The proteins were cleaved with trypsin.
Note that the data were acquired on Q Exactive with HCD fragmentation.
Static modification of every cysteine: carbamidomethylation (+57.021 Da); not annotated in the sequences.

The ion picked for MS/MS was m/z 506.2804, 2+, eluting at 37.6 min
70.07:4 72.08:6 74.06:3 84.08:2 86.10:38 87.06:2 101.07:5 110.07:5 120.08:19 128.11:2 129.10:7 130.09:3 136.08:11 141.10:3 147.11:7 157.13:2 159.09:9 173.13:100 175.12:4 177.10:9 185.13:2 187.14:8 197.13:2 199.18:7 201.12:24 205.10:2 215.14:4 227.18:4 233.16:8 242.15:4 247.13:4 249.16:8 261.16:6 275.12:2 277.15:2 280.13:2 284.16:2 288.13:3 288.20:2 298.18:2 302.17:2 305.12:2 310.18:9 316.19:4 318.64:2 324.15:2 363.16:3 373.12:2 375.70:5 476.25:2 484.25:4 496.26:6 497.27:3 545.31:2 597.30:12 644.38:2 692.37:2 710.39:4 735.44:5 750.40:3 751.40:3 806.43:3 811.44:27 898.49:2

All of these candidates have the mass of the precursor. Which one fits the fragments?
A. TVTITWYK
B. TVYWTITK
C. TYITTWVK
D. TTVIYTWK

Option A, TVTITWYK. b and y ions matched in the spectrum: 8 for A, 3 for B, 1 for C and 4 for D.

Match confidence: near certain
Assigned peaks: 72.08: imm V, 74.06: a1, 84.08: imm K-17, 86.10: imm L/I, 129.10: y1-18, 130.09: y1-17, 136.08: imm Y, 147.11: y1, 159.09: imm W, 173.13: a2, 187.14: int(TI-28), 197.13: int(TI-18), 201.12: b2, 215.14: int(TI), 284.16: b3-18, 288.13: int(TW), 298.18: int(TIT-18), 302.17: b3, 310.18: y2, 316.19: int(TIT), 496.26: y3, 597.30: y4, 692.37: y5-18, 710.39: y5, 811.44: y6